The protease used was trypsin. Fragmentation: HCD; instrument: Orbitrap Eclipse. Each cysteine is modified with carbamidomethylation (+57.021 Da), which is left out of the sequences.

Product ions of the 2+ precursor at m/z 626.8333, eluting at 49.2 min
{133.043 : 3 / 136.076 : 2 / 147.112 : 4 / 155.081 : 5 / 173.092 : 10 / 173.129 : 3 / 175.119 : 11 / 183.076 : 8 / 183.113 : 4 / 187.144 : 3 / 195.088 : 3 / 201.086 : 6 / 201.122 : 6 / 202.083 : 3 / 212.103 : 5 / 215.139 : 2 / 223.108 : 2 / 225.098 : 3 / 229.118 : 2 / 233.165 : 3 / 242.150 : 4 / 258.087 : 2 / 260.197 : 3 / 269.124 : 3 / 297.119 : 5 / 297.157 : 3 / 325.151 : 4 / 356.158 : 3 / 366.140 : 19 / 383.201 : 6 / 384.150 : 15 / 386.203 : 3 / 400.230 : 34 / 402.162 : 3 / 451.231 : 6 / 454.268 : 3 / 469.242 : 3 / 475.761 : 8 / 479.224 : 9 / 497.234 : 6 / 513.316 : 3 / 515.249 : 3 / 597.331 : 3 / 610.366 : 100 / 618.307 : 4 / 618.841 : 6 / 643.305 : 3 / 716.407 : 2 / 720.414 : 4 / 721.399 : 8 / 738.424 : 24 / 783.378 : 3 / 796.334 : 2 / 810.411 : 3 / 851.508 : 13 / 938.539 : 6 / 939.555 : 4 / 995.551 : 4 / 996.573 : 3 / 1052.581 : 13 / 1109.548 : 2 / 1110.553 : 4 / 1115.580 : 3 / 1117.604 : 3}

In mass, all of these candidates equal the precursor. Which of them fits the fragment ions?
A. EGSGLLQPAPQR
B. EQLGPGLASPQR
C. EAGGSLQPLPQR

Candidate C. Counting the matched b and y ions gives 2 for A, 3 for B and 12 for C.

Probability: 0.99
Matched peaks: y1 = 175.119 | y3 = 400.230 | y4 = 513.316 | y5 = 610.366 | y6 = 738.424 | y7 = 851.508 | y8 = 938.539 | y10 = 1052.581 | b2 = 201.086 | b5 = 402.162 | b6 = 515.249 | b7 = 643.305 | y3-NH3 = 383.201 | y6-NH3 = 721.399 | b2-H2O = 183.076 | b4-H2O = 297.119 | b5-H2O = 384.150 | b6-H2O = 497.234 | a2 = 173.092 | internal-SL-CO = 173.129 | internal-SL-H2O = 183.113 | internal-SL = 201.122 | internal-GGS = 202.083 | internal-LQ = 242.150 | internal-GSLQ = 386.203